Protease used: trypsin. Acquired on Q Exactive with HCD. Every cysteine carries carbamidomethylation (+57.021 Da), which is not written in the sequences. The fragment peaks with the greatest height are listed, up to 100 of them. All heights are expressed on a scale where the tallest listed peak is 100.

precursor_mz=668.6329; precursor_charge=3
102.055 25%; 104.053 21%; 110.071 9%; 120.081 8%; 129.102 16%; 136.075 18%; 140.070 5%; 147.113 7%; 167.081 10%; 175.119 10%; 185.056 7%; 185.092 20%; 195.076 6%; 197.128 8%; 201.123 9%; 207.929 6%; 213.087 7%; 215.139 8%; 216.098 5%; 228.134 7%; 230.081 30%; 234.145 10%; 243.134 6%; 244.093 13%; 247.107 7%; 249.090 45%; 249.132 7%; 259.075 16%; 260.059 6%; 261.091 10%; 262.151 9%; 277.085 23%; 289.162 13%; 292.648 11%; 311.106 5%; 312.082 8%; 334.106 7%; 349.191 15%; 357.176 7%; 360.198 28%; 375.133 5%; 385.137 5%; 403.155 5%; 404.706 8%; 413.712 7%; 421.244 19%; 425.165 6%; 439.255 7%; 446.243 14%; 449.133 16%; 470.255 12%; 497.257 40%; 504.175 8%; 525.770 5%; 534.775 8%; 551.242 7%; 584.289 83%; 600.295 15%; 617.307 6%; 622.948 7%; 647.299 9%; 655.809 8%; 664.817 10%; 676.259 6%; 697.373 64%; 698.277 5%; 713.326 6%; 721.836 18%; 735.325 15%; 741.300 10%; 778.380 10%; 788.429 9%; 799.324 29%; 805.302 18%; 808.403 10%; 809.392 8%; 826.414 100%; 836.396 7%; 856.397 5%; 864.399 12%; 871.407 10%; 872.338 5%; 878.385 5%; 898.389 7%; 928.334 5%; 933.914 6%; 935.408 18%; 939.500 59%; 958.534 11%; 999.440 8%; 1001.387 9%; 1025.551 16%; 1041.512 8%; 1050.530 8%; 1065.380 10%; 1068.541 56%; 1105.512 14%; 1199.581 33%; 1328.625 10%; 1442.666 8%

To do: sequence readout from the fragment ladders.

Converting the precursor at m/z 668.6329 (3+) to neutral mass gives 2002.877 Da.

In the y series, reading runs from the C-terminus and begins at water plus a proton (19.018):
y1 175.119: +156.101 = R
y2 289.162: +114.043 = N
y3 360.198: +71.036 = A
y4 497.257: +137.059 = H
y5 584.289: +87.032 = S
y6 697.373: +113.084 = L/I
y7 826.414: +129.041 = possibly E
y8 939.500: +113.086 = L/I
y9 1068.541: +129.041 = E
y10 1199.581: +131.040 = M
y11 1328.625: +129.044 = E
y12 1442.666: +114.041 = N
Remainder from the last y ion to MH+: 561.22 = an unassigned stretch

In the b series, reading runs from the N-terminus and begins at a proton (1.007):
b2 277.085: +276.078 = a gap (could be E + M(+15.99), in either order)
b3 334.106: +57.021 = G
b4 449.133: +115.027 = D
b6 676.259: +227.126 = a gap (could be A + R, or L/I + N, or Q + V, in either order)
b7 805.302: +129.043 = E
b9 1065.380: +260.078 = a gap (could be E + M, in either order)

From b 449.133, y 1442.666 and the neutral mass: 113.09 = L/I

These singly charged ions give only part of the sequence: [gap 276.078]GDLNEMEL[gap 129.041]LSHANR. L is written for L/I.

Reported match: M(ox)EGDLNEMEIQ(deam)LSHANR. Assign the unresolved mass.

- M(ox)E: calculated 276.078, observed 276.078
- Q(deam): calculated 129.043, observed 129.041
Calculated mass 2002.872 Da; observed 2002.877 Da.

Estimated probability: 0.99
Peak assignments:
175.119,y1
289.162,y2
360.198,y3
497.257,y4
249.132,y4(2+)
584.289,y5
292.648,y5(2+)
697.373,y6
349.191,y6(2+)
826.414,y7
413.712,y7(2+)
939.500,y8
470.255,y8(2+)
1068.541,y9
534.775,y9(2+)
1199.581,y10
600.295,y10(2+)
1328.625,y11
664.817,y11(2+)
1442.666,y12
721.836,y12(2+)
778.380,y13(2+)
864.399,y15(2+)
277.085,b2
334.106,b3
449.133,b4
676.259,b6
805.302,b7
1065.380,b9
808.403,y7-H2O
809.392,y7-NH3
404.706,y7-H2O(2+)
1050.530,y9-H2O
525.770,y9-H2O(2+)
655.809,y11-H2O(2+)
713.326,y12-NH3(2+)
213.087,b2-CH4SO
259.075,b2-H2O
385.137,b4-CH4SO
741.300,b7-CH4SO
1001.387,b9-CH4SO
249.090,a2
647.299,parent-CH4SO(3+)
201.123,internal LS
215.139,internal EI-CO
216.098,internal NE-CO
228.134,internal LN
243.134,internal EI
244.093,internal NE
261.091,internal EM
357.176,internal LNE
375.133,internal NEM
504.175,internal NEME
102.055,imm. E
104.053,imm. M
110.071,imm. H